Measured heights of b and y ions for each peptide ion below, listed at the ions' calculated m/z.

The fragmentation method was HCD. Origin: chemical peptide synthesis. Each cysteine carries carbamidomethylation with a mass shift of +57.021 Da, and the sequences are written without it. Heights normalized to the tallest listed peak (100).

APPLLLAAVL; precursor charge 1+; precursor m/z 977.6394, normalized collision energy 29
747.476;100 "b8"
846.545;91 "b9"
676.439;90 "b7"
605.402;80 "b6"
492.318;43 "b5"
379.234;18 "b4"
906.602;10 "y9"
169.097;8 "b2"
266.150;7 "b3"
809.549;3 "y8"

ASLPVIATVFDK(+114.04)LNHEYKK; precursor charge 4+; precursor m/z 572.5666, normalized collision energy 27
672.702;100 "y16³⁺"
910.489;57 "y14²⁺"
718.370;41 "y10²⁺"
853.947;38 "y13²⁺"
818.416;30 "y6"
767.904;15 "y11²⁺"
710.397;14 "y17³⁺"
644.836;11 "y9²⁺"
960.023;11 "y15²⁺"
159.076;8 "b2"
147.113;6 "y1"
479.249;6 "y10³⁺"
587.322;6 "y8²⁺"
1008.549;6 "y16²⁺"
468.282;5 "b5"
735.422;4 "b13²⁺"
512.272;3 "y11³⁺"
545.954;3 "y12³⁺"
581.366;3 "b6"
607.328;3 "y14³⁺"
640.351;3 "y15³⁺"
272.160;2 "b3"
275.208;2 "y2"
369.213;2 "b4"
438.271;2 "y3"
567.314;2 "y4"
617.332;2 "b16³⁺"
1435.733;1 "y10"

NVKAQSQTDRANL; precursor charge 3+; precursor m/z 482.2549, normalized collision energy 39
689.358;100 "y6"
588.310;41 "y5"
473.283;30 "y4"
132.102;28 "y1"
214.119;24 "b2"
413.251;21 "b4"
904.448;17 "y8"
817.416;13 "y7"
541.309;10 "b5"
616.323;10 "y11²⁺"
1103.544;10 "y10"
972.474;9 "b9"
1032.507;9 "y9"
657.331;7 "b12²⁺"
628.341;6 "b6"
246.145;4 "y2"

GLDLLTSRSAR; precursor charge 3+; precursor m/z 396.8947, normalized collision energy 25
509.786;100 "y9²⁺"
452.272;21 "y8²⁺"
395.730;11 "y7²⁺"
171.113;7 "b2"
339.188;4 "y6²⁺"
286.140;3 "b3"
175.119;1 "y1"

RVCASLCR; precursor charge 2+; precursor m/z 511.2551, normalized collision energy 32
175.119;100 "y1"
687.361;87 "b6"
865.402;67 "y7"
766.333;55 "y6"
847.391;44 "b7"
574.277;36 "b5"
606.303;20 "y5"
487.245;13 "b4"
535.266;11 "y4"
256.177;7 "b2"
416.207;7 "b3"
287.642;5 "b5²⁺"
335.150;5 "y2"
448.234;5 "y3"

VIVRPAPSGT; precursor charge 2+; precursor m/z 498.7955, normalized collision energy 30
784.431;100 "y8"
636.419;70 "b6"
820.504;38 "b8"
213.160;37 "b2"
120.066;34 "y1"
361.172;34 "y4"
877.525;30 "b9"
177.087;19 "y2"
468.329;18 "b4"
685.363;12 "y7"
897.515;12 "y9"
529.262;9 "y6"
367.240;6 "b7²⁺"
318.713;4 "b6²⁺"
410.756;3 "b8²⁺"
264.119;2 "y3"
312.228;2 "b3"
439.266;2 "b9²⁺"

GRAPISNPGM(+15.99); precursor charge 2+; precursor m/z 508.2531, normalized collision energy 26
696.379;100 "b7"
320.127;92 "y3"
850.453;24 "b9"
166.053;21 "y1"
495.304;11 "b5"
582.336;7 "b6"
223.075;5 "y2"
425.730;5 "b9²⁺"
434.170;5 "y4"
397.219;4 "b8²⁺"
521.202;3 "y5"
285.167;2 "b3"
731.339;2 "y7"
214.130;1 "b2"
348.693;1 "b7²⁺"
802.376;1 "y8"

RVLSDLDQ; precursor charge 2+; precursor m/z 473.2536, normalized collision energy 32
571.320;100 "b5"
799.431;71 "b7"
147.076;40 "y1"
684.404;28 "b6"
262.103;18 "y2"
369.261;10 "b3"
256.177;3 "b2"
456.293;2 "b4"

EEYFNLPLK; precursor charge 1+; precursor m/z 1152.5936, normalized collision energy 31
357.250;100 "y3"
470.334;45 "y4"
422.156;35 "b3"
796.351;23 "b6"
259.092;22 "b2"
147.113;21 "y1"
683.267;21 "b5"
584.377;18 "y5"
260.197;12 "y2"

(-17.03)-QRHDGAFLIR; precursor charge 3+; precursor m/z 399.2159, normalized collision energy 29
289.128;100 "b5²⁺"
401.287;86 "y3"
548.355;76 "y4"
288.203;47 "y2"
648.285;46 "b6"
260.617;41 "b4²⁺"
577.248;34 "b5"
175.119;22 "y1"
324.646;20 "b6²⁺"
619.393;16 "y5"
676.414;15 "y6"
274.681;11 "y4²⁺"
405.199;11 "b3"
795.353;11 "b7"
203.103;10 "b3²⁺"
268.140;9 "b2"
520.226;9 "b4"
791.441;4 "y7"
201.147;3 "y3²⁺"
398.180;3 "b7²⁺"
908.437;2 "b8"
464.754;1 "y8²⁺"

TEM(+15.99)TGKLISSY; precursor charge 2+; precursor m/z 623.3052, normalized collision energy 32
182.081;100 "y1"
269.113;73 "y2"
231.098;50 "b2"
777.381;33 "b7"
1015.513;33 "y9"
868.477;27 "y8"
767.430;26 "y7"
890.465;23 "b8"
356.145;18 "y3"
378.133;17 "b3"
664.297;9 "b6"
479.181;7 "b4"
977.497;7 "b9"
1064.529;6 "b10"
536.202;5 "b5"
710.408;5 "y6"
582.313;4 "y5"
469.229;3 "y4"
389.194;2 "b7²⁺"

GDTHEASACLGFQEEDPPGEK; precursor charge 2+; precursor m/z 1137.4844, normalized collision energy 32
527.282;100 "y5"
430.230;13 "y4"
540.205;13 "b5"
611.242;9 "b6"
1747.686;9 "b16"
411.162;8 "b4"
1042.426;5 "b10"
698.274;4 "b7"
769.311;4 "b8"
929.342;4 "b9"
1232.543;4 "y11"
642.309;3 "y6"
1099.447;3 "b11"
1246.516;3 "b12"
1576.695;3 "y14"
752.312;2 "b14²⁺"
771.352;2 "y7"
900.395;2 "y8"
1051.460;2 "y19²⁺"
1505.658;2 "y13"
1734.764;2 "y16"
333.177;1 "y3"
1028.453;1 "y9"
1345.627;1 "y12"
1663.727;1 "y15"

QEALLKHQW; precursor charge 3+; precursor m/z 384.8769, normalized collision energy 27
448.261;100 "y7²⁺"
356.200;68 "y5²⁺"
412.742;68 "y6²⁺"
598.310;56 "y4"
711.394;49 "y5"
474.767;46 "b8²⁺"
205.097;39 "y1"
470.215;38 "y3"
410.737;24 "b7²⁺"
333.156;19 "y2"
512.782;18 "y8²⁺"
299.658;8 "y4²⁺"
824.478;7 "y6"
258.108;6 "b2"
329.146;5 "b3"
820.468;4 "b7"
442.230;2 "b4"
895.515;2 "y7"

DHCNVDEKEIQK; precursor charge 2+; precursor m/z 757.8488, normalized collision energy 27
700.335;100 "y11²⁺"
253.093;86 "b2"
1262.604;55 "y10"
626.235;28 "b5"
1102.574;27 "y9"
889.463;26 "y7"
1240.526;24 "b10"
413.124;23 "b3"
275.171;22 "y2"
774.436;22 "y6"
684.796;21 "b11²⁺"
741.262;19 "b6"
631.806;18 "y10²⁺"
388.255;16 "y3"
870.305;15 "b7"
1127.442;14 "b9"
517.298;13 "y4"
527.167;13 "b4"
645.393;13 "y5"
988.531;12 "y8"
147.113;11 "y1"
998.400;7 "b8"
564.225;6 "b9²⁺"